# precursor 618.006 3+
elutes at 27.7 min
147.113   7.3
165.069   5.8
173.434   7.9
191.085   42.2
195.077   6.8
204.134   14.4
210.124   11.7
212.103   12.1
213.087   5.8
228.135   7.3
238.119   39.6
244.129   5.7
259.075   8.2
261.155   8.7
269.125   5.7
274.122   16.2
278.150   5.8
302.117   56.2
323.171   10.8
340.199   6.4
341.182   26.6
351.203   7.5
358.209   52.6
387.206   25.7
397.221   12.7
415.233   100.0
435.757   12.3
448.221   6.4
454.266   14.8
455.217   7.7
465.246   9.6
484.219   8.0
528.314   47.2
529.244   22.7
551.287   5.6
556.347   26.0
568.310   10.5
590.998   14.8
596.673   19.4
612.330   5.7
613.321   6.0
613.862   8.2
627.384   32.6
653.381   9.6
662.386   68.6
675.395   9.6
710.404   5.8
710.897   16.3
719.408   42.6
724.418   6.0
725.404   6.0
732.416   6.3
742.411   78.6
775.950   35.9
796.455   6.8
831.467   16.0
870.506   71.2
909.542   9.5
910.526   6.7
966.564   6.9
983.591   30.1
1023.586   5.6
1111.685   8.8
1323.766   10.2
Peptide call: [Delta:H(2)C(2)]-M[Oxidation]QINPDKIKDVIGPGGK - 0.85; else anything else - 0.15
Mods: an acetaldehyde adduct on the N-terminus and oxidation on M1
Theoretical neutral mass: 1850.9924 Da
Share of listed intensity explained: 82%
Bonds covered: 15 of 16
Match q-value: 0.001
Protein's organism: Clostridioides difficile
Observed mass: 1850.996 Da
Fragment matches:
147.113   7.3 y1
165.069   5.8 unassigned
173.434   7.9 unassigned
191.085   42.2 unassigned
195.077   6.8 unassigned
204.134   14.4 y2
210.124   11.7 unassigned
212.103   12.1 internal NP
213.087   5.8 internal PD
228.135   7.3 internal IN
238.119   39.6 b2-CH4SO
244.129   5.7 y3-NH3
259.075   8.2 unassigned
261.155   8.7 y3
269.125   5.7 internal GPGG
274.122   16.2 a2
278.150   5.8 unassigned
302.117   56.2 b2
323.171   10.8 unassigned
340.199   6.4 y4-H2O
341.182   26.6 y4-NH3
351.203   7.5 b3-CH4SO
358.209   52.6 y4
387.206   25.7 a3
397.221   12.7 unassigned
415.233   100.0 y5
435.757   12.3 y9 2+
448.221   6.4 unassigned
454.266   14.8 internal PDKI
455.217   7.7 unassigned
465.246   9.6 b4-CH4SO
484.219   8.0 unassigned
528.314   47.2 y6
529.244   22.7 b4
551.287   5.6 unassigned
556.347   26.0 y11 2+
568.310   10.5 unassigned
590.998   14.8 unassigned
596.673   19.4 parent-CH4SO 3+
612.330   5.7 parent-NH3 3+
613.321   6.0 b10 2+
613.862   8.2 y12 2+
627.384   32.6 y7
653.381   9.6 y13-H2O 2+
662.386   68.6 y13 2+
675.395   9.6 unassigned
710.404   5.8 y14-H2O 2+
710.897   16.3 y14-NH3 2+
719.408   42.6 y14 2+
724.418   6.0 unassigned
725.404   6.0 unassigned
732.416   6.3 unassigned
742.411   78.6 y8
775.950   35.9 y15 2+
796.455   6.8 unassigned
831.467   16.0 y16-NH3 2+
870.506   71.2 y9
909.542   9.5 unassigned
910.526   6.7 unassigned
966.564   6.9 y10-NH3
983.591   30.1 y10
1023.586   5.6 unassigned
1111.685   8.8 y11
1323.766   10.2 y13

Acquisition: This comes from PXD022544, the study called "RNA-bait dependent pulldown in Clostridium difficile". Sample source (organism): Clostridioides difficile 630. Bait RNAs coupled to adaptor-biotin streptavidin Dynabeads M-270; lysate applied, washed, eluted with LDS sample buffer; LC-MS/MS on Orbitrap Fusion. Experimental condition: strain: 630; material: cell lysate; extract: RNA-bait pull-down eluate (streptavidin beads). The protease here was trypsin. Instrument used: Orbitrap Fusion. Fragmentation used: HCD.